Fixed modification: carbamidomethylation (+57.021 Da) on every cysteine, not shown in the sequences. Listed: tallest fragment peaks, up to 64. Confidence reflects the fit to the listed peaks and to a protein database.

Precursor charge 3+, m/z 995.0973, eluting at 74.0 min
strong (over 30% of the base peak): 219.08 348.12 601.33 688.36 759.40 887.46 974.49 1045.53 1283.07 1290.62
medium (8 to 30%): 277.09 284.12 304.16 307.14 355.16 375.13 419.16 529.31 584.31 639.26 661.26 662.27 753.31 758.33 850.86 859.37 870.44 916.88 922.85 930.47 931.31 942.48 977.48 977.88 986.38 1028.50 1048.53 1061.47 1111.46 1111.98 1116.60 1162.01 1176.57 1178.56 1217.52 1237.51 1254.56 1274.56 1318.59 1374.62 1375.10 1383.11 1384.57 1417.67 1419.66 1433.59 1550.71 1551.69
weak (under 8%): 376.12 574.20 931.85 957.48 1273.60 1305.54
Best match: no confident match

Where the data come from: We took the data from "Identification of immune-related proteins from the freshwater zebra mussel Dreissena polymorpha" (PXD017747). The biological material was derived from Dreissena polymorpha. Proteolysis was carried out with trypsin. Mass spectrometer used: Q Exactive HF.